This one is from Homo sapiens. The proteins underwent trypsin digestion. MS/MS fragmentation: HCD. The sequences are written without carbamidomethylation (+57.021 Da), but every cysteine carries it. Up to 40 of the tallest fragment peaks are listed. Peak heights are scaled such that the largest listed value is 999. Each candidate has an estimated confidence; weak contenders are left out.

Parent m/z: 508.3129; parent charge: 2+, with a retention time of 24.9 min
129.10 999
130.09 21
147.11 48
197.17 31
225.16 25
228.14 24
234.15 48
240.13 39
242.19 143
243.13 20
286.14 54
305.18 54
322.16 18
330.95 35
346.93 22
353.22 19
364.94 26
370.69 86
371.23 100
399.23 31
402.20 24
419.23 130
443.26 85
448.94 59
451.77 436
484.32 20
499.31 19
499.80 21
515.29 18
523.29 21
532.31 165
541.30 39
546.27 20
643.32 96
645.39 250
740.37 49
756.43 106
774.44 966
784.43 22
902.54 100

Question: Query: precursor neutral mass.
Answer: 1014.611 Da, i.e. (m/z − 1.00728) × 2.

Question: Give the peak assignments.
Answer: 129.10 y1-18 | 130.09 y1-17 | 147.11 y1 | 225.16 b2-17 | 228.14 IN internal | 234.15 y2 | 242.19 b2 | 243.13 EI internal | 305.18 y3 | 353.22 b3-18 | 371.23 b3 | 402.20 y4-17 | 419.23 y4 | 443.26 y8-17^2 | 451.77 y8^2 | 484.32 b4 | 499.31 prec-18^2 | 499.80 prec-17^2 | 515.29 y5-17 | 532.31 y5 | 645.39 y6 | 756.43 y7-18 | 774.44 y7 | 902.54 y8

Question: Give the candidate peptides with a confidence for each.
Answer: IKEIINASK, 99%

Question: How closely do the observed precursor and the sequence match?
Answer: The error is +3.8 ppm, given a calculated m/z of 508.3109.